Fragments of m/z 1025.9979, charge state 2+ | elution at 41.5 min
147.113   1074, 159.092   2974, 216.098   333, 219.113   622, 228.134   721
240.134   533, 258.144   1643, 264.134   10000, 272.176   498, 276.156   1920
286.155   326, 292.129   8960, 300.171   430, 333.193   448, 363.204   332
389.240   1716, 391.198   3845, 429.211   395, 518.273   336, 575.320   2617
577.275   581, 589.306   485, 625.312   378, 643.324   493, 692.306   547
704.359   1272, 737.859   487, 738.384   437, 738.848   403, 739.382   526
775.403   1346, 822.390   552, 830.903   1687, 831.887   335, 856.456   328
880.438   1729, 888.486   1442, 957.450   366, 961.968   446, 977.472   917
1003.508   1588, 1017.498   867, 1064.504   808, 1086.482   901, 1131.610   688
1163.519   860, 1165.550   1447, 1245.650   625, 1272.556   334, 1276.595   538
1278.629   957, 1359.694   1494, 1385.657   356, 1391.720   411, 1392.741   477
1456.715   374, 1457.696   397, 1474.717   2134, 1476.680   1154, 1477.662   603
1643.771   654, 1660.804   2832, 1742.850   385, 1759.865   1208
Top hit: [Carbamidomethyl]-AYVWDNNKDLAEWLEK
Confidence in the match: highly likely, 85%
Calculated monoisotopic mass: 2049.9796 Da; Mass error: +0.8 ppm; Backbone bonds with an ion: 15 of 15; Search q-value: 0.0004; Observed mass: 2049.981 Da; Residues the ladder does not order: none
Assignments: y1 at 147.113 | imm. W at 159.092 | y2-H2O at 258.144 | a2 at 264.134 | internal-WL-CO at 272.176 | y2 at 276.156 | internal-VW at 286.155 | b2 at 292.129 | internal-WL at 300.171 | a3 at 363.204 | y3 at 389.240 | b3 at 391.198 | internal-EWL at 429.211 | y4 at 575.320 | b4 at 577.275 | b5 at 692.306 | y5 at 704.359 | y12++ at 737.859 | b12++ at 738.848 | y6 at 775.403 | y13-NH3++ at 822.390 | y13++ at 830.903 | b13++ at 831.887 | y14++ at 880.438 | y7 at 888.486 | y15++ at 961.968 | y8 at 1003.508 | y9 at 1131.610 | b9 at 1163.519 | y10 at 1245.650 | b10 at 1276.595 | y11 at 1359.694 | y12-H2O at 1456.715 | y12-NH3 at 1457.696 | y12 at 1474.717 | b12 at 1476.680 | y13-NH3 at 1643.771 | y13 at 1660.804 | y14-NH3 at 1742.850 | y14 at 1759.865

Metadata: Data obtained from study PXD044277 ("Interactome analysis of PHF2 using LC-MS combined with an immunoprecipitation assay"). Source species: Homo sapiens. The study seeks proteins that interact with the histone demethylase PHF2 in liver cancer cells. HepG2 cells expressing Flag/SBP-tagged PHF2 were lysed, and PHF2 complexes were pulled down with either anti-Flag or streptavidin affinity beads, then identified by LC-MS/MS. The sample: strain: HepG2; material: cells; genotype: overexpression of Flag/SBP-tagged PHF2; extract: streptavidin affinity pull-down; treatment: bait: Flag/SBP-PHF2. The peptides result from digestion with trypsin. MS instrument: Q Exactive | fragmentation: HCD.